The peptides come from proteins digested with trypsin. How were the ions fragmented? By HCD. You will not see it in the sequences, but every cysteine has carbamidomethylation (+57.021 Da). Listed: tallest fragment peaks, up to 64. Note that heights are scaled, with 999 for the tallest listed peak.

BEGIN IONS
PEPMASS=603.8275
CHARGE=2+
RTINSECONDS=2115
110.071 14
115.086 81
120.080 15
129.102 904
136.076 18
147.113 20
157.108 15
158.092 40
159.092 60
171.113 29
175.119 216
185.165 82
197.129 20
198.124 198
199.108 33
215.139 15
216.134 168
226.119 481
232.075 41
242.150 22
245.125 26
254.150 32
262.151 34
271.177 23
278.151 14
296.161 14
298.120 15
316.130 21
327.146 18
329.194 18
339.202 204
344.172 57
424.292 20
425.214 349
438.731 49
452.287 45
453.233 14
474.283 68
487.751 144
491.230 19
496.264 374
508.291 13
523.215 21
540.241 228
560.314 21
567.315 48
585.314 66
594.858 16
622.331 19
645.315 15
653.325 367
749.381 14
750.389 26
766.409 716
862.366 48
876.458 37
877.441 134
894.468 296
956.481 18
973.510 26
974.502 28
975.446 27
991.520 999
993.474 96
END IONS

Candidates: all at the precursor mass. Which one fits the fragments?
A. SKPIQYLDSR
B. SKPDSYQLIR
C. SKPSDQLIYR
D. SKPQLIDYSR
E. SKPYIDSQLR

SKPQLIDYSR, labeled D.

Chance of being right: 99%
Marked peaks:
136.076: immonium Y
157.108: y1-H2O
158.092: y1-NH3
175.119: y1
198.124: b2-H2O
199.108: b2-NH3
216.134: b2
226.119: internal PQ
242.150: internal QL
245.125: y2-NH3
262.151: y2
296.161: b3-NH3
339.202: internal PQL
425.214: y3
438.731: y7-H2O²⁺
452.287: internal PQLI
487.751: y8-NH3²⁺
496.264: y8²⁺
523.215: y4-NH3
540.241: y4
560.314: y9²⁺
567.315: internal PQLID
653.325: y5
749.381: y6-NH3
766.409: y6
876.458: y7-H2O
877.441: y7-NH3
894.468: y7
973.510: y8-H2O
974.502: y8-NH3
991.520: y8